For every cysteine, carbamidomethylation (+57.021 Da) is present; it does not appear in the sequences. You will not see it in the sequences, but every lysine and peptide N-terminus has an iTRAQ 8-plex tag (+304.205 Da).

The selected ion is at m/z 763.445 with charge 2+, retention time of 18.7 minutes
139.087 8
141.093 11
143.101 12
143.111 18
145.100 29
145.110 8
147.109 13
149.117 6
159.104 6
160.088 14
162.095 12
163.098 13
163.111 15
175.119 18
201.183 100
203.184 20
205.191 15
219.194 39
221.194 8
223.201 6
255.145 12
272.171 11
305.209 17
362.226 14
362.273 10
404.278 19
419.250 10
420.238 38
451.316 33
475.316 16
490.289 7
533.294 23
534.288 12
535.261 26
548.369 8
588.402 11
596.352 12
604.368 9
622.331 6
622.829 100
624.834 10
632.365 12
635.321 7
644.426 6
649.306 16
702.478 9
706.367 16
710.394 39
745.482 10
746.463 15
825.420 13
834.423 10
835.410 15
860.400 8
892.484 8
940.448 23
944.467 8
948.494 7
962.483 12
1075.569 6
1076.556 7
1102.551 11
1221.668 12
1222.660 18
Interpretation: DNTAQQIK
How sure: strong, 90%
Could also be: none
Modifications: only the fixed ones
Share of listed intensity explained: 15%
Bonds covered: 7 of 7
Species: Homo sapiens
Order taken from the database: none
Ion assignments: 305.209: cleaved tag, 420.238: b1, 451.316: y1, 534.288: b2, 635.321: b3, 706.367: b4, 834.423: b5, 944.467: b6-H2O, 962.483: b6, 1075.569: b7

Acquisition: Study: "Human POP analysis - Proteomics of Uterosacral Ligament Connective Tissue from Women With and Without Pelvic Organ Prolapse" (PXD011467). The sample originates from Homo sapiens. Protease: trypsin. Acquisition was done on Q Exactive.